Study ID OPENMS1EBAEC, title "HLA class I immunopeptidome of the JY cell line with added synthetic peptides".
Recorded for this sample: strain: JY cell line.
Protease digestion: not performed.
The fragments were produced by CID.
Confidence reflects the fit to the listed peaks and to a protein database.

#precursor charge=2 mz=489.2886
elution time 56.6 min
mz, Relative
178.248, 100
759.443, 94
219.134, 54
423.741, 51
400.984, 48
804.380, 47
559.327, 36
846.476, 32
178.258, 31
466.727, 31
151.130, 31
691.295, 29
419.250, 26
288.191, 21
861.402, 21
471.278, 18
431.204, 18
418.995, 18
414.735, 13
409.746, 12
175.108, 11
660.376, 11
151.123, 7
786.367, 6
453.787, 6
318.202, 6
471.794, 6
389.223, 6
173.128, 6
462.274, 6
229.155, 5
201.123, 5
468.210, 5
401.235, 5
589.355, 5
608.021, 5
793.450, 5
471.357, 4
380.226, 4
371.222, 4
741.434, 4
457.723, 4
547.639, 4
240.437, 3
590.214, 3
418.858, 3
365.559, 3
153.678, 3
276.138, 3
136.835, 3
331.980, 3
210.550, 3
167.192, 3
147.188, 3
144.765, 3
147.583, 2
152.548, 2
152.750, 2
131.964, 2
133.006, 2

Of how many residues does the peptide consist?
It has 9 residues.

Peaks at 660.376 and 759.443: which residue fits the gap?
Peak-to-peak difference 99.067; matches valine (V), residue mass 99.068.

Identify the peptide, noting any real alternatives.
1) KM[Oxidation]LGLTVSL: near certain, 99%

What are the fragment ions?
y2-H2O	201.12
y2	219.13
b2	276.14
y3	318.20
b7-H2O++	371.22
b7++	380.23
b3	389.22
y4-H2O	401.24
b8-H2O++	414.74
y4	419.25
b8++	423.74
b5	559.33
y6	589.36
b6	660.38
b7-H2O	741.43
b7	759.44
b8	846.48

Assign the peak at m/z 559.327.
m/z 559.327 = b5; the first 5 residues (KMLGL), charge 1+.

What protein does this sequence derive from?
Peptidyl-tRNA hydrolase 2, mitochondrial (PTRH2, Q9Y3E5), residues 134 to 142.

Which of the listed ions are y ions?
y2, y3, y4 and y6.